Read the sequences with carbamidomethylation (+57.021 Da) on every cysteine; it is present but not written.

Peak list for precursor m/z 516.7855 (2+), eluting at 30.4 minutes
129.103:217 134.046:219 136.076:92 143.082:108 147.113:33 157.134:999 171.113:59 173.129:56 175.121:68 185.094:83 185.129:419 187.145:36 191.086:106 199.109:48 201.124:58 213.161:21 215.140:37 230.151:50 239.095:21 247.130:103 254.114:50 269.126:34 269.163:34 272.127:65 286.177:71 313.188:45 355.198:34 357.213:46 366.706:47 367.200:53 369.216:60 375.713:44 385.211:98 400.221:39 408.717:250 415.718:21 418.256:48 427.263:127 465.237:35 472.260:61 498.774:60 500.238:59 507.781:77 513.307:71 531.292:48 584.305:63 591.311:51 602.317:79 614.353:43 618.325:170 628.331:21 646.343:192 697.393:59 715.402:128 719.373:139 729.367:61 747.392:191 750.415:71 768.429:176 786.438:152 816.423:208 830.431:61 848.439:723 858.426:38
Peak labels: 134.046 (y1); 247.130 (y2); 646.343 (y6); 747.392 (y7); 848.439 (y8); 185.129 (b2); 286.177 (b3); 786.438 (b8); 500.238 (y5-H2O); 628.331 (y6-H2O); 830.431 (y8-H2O); 415.718 (y8-H2O++); 472.260 (y9-H2O++); 369.216 (b4-H2O); 768.429 (b8-H2O); 385.211 (b8-NH3++); 157.134 (a2); 507.781 (prec-H2O++); 173.129 (SL-CO internal); 185.094 (PS internal); 187.145 (LT-CO internal); 201.124 (SL internal); 215.140 (LT internal); 230.151 (TK internal); 254.114 (PSS-H2O internal); 272.127 (PSS internal); 313.188 (KPS internal); 400.221 (KPSS internal)
Best candidate: ALTTKPSSLD [99%]
Elemental formula: C44H77N11O17
Calculated mass: 1031.5499 Da
Mass error: +6.3 ppm
Matched intensity: 60%
Backbone bonds with an ion: 5 of 9
Species: Homo sapiens
Precursor neutral mass: 1031.556 Da
Stretches of unproven order: A1-L2, K5-S8

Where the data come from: Sampled organism(s): Homo sapiens. Fragmentation technique: HCD.